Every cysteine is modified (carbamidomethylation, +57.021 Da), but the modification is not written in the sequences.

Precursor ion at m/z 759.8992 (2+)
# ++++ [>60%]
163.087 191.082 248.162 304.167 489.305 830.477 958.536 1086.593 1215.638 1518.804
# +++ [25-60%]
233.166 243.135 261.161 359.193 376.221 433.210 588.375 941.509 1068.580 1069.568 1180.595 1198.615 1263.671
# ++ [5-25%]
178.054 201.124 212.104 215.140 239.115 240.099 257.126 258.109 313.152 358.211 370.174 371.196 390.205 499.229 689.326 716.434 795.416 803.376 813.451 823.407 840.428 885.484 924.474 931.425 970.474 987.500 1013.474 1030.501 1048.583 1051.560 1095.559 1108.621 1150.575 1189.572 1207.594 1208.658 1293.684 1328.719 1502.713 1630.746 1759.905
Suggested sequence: (+43.01)-FLEQQNQVLQTK - 0.75
Measured neutral mass: 1517.784 Da
Fragment ions: y9+ = 1086.59 | b1+ = 191.08 | precursor+ = 1518.80 | y10+ = 1215.64 | y4+ = 489.31 | y7+ = 830.48 | y8+ = 958.54 | y2+ = 248.16 | a1+ = 163.09 | b2+ = 304.17 | y3+ = 376.22 | y9-NH3+ = 1069.57 | y10-NH3+ = 1198.62 | y8-NH3+ = 941.51 | y5+ = 588.38 | y9-H2O+ = 1068.58 | int(LE) = 243.14 | b3+ = 433.21 | y3-NH3+ = 359.19 | b8+ = 1030.50 | y6+ = 716.43 | y11+ = 1328.72 | y3-H2O+ = 358.21 | int(EQ-H2O) = 240.10 | int(LEQ) = 371.20 | y7-NH3+ = 813.45 | int(LE-CO) = 215.14 | b5+ = 689.33 | b7+ = 931.43 | int(EQ) = 258.11 | int(QQ) = 257.13 | b6+ = 803.38 | int(QQNQ) = 499.23 | b8-NH3+ = 1013.47

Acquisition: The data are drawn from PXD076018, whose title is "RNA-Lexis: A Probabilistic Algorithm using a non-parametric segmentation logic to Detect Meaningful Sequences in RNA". The sample under study is from Homo sapiens. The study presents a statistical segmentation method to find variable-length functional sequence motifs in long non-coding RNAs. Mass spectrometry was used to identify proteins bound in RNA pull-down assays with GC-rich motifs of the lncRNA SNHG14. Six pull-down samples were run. Enzymatic digestion was performed using trypsin. Mass spectrometer: Orbitrap Exploris 480. Processing: isotope clusters collapsed and converted to charge 1; other peaks left as measured.